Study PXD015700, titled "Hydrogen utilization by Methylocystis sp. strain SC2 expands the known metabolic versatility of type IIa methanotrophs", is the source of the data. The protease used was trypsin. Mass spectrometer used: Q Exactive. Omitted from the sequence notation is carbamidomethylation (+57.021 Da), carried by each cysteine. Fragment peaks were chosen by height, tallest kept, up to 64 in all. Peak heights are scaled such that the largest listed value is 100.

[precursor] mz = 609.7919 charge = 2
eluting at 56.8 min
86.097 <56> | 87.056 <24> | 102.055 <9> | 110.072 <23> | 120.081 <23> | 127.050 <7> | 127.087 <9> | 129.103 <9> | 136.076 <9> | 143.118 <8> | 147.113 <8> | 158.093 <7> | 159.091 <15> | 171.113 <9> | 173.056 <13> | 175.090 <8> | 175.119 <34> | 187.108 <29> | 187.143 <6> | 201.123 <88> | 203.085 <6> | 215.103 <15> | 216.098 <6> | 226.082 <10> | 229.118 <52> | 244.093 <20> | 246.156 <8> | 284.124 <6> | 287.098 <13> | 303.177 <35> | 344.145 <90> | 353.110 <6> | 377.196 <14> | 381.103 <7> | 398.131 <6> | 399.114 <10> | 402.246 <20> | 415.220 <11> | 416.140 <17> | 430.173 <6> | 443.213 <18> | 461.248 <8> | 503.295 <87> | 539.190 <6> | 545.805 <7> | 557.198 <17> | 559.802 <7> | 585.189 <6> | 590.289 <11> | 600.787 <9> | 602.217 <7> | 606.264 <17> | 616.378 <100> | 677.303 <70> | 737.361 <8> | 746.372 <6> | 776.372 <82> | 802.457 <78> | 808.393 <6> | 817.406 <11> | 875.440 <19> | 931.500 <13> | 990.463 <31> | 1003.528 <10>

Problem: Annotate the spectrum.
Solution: imm L/I = 86.097; imm N = 87.056; internal VA-CO = 143.118; y1-NH3 = 158.093; internal VA = 171.113; internal MA-CO = 175.090; y1 = 175.119; internal DV-CO = 187.108; a2 = 201.123; internal MA = 203.085; internal DV = 215.103; b2 = 229.118; y2 = 246.156; b3 = 344.145; y3 = 377.196; a4 = 415.220; b4 = 443.213; p-H2O++ = 600.787; y5 = 606.264; y6 = 677.303; y7 = 776.372; y8 = 875.440; y9 = 990.463

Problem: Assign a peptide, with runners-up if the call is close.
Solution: DLDVVANDMAR
Confidence: 0.99
Another precursor seems to contribute: GDNEWITVGAR (2+), giving b2 = 173.056; b3 = 287.098; y3 = 303.177; y4 = 402.246; b4 = 416.140; y5 = 503.295; b5 = 602.217; y6 = 616.378; y7 = 802.457; y8 = 931.500